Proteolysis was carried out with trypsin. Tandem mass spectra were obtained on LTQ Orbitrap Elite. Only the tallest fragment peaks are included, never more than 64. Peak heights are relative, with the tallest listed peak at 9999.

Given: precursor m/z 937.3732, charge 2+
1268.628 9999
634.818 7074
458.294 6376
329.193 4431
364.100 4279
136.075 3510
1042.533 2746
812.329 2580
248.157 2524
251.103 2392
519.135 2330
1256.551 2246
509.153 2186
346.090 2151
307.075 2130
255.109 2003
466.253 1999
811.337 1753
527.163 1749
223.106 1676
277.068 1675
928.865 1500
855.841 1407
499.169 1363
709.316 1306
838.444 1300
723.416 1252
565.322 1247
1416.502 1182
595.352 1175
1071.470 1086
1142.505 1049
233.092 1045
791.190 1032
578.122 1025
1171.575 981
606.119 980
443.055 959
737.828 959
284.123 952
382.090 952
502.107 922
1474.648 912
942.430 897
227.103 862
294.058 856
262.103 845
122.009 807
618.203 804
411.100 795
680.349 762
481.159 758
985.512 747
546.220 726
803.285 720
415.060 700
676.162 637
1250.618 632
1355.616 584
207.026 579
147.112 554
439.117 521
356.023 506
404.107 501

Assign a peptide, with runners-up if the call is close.
YSC[Methylthio]GC[Methylthio]PEGFDQHPITK
Conf.: very strong, 99%

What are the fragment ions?
imm(Y) 136.075, y1 147.112, int(C[Methylthio]G) 207.026, a2 223.106, int(PE) 227.103, b2-H2O 233.092, b2 251.103, int(PEG) 284.123, int(SC[Methylthio]G) 294.058, int(C[Methylthio]GC[Methylthio]) 356.023, b3-H2O 382.090, int(SC[Methylthio]GC[Methylthio]) 443.055, y4 458.294, int(PEGFD) 546.220, a5 578.122, y5 595.352, b5 606.119, y11²⁺ 634.818, y12²⁺ 709.316, y6 723.416, y13²⁺ 737.828, y14²⁺ 812.329, y7 838.444, y15²⁺ 855.841, prec-NH3²⁺ 928.865, y8 985.512, y9 1042.533, y10 1171.575, y11-H2O 1250.618, y11 1268.628, y13 1474.648

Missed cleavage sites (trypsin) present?
No site was missed.

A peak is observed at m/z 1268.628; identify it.
The ion y11 accounts for m/z 1268.628: the last 11 residues (PEGFDQHPITK), charge 1+.

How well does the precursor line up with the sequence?
The error is +0.8 ppm, given a calculated m/z of 937.3724.